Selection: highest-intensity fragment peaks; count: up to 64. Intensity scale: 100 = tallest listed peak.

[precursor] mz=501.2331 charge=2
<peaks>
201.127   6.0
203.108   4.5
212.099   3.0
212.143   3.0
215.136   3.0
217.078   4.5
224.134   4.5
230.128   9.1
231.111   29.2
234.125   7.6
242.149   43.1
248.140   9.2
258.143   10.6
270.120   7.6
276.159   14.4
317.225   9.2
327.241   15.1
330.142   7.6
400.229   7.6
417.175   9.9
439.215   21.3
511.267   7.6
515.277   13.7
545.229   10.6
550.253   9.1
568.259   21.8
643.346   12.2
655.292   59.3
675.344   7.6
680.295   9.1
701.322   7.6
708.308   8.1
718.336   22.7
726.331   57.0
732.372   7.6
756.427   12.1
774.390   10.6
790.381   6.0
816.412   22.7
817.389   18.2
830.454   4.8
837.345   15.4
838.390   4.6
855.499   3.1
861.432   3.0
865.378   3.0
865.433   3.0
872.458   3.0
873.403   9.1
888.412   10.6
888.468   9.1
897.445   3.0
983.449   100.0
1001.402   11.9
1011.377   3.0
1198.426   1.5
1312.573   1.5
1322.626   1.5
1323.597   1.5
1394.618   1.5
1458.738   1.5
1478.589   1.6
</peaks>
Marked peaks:
- y2, 276.159
- y3, 439.215
- y4, 568.259
- y5, 655.292
- y6, 726.331
- y7, 873.403
- y2-H2O, 258.143
- y4-H2O, 550.253
- b3-NH3, 330.142
- b4-NH3, 417.175
- b5-H2O, 545.229
- b6-H2O, 708.308
- b7-H2O, 837.345
- a2, 248.140
First choice: QFASEYEK
P(correct): 0.99
Formula: C45H64N10O16
Calculated monoisotopic mass: 1000.4502 Da

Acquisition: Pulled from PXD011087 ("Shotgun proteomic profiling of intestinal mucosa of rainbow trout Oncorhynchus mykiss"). Sample origin: Oncorhynchus mykiss. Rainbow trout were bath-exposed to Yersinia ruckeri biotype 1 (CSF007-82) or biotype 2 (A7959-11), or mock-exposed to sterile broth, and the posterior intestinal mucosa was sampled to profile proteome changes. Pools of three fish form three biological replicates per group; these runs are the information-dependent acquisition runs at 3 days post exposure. Conditions of this sample: material: posterior intestinal mucosa; treatment: mock exposure (sterile tryptic soya broth); time: 3 days post exposure; extract: FASP tryptic digest. Peptides were generated by digestion with trypsin. Mass spectrometer: TripleTOF 5600.